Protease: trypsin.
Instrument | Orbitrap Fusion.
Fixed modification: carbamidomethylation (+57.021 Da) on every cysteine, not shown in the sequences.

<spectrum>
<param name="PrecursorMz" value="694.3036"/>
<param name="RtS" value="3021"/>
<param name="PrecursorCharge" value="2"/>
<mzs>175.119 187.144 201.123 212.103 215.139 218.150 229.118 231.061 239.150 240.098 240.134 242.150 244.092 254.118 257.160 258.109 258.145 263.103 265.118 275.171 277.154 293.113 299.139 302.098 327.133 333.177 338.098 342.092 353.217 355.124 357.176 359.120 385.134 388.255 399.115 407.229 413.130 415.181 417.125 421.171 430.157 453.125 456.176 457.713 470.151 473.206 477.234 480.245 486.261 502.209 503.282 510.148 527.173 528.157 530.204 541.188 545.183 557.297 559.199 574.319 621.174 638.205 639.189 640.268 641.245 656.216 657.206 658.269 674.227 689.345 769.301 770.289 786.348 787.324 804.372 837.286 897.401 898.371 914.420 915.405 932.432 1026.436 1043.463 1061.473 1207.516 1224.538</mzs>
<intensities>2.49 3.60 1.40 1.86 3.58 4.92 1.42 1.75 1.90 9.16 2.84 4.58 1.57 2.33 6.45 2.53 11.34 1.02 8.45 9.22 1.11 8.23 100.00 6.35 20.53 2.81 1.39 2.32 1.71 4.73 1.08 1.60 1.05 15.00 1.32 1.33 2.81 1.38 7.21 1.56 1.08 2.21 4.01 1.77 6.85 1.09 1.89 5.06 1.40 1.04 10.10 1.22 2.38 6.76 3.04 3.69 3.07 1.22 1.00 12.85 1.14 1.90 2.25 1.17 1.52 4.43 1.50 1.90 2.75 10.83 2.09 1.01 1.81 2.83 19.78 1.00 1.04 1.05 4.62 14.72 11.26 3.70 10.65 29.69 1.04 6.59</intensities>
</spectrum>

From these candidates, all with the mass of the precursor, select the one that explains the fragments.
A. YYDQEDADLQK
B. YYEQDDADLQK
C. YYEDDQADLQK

The answer is B, YYEQDDADLQK. Matches (b and y ions) = 8 for A, 11 for B and 9 for C.

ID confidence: very high, 99%
Assignments: int(DL-CO) (201.12), int(DL) (229.12), int(DD) (231.06), int(EQ-H2O) (240.10), int(LQ) (242.15), int(QD) (244.09), y2-H2O (257.16), int(EQ) (258.11), y2-NH3 (258.15), int(YE-CO) (265.12), y2 (275.17), int(YE) (293.11), a2 (299.14), int(DDA) (302.10), b2 (327.13), int(DLQ) (357.18), int(QDD) (359.12), y3 (388.26), int(DADL) (415.18), int(DDAD) (417.13), int(YEQ) (421.17), int(QDDA) (430.16), b3 (456.18), y8-H2O^2+ (457.71), y4 (503.28), y5-NH3 (557.30), y5 (574.32), y6 (689.35), y7 (804.37), y8-H2O (914.42), y8-NH3 (915.41), y8 (932.43), y9-H2O (1043.46), y9 (1061.47), y10-NH3 (1207.52), y10 (1224.54)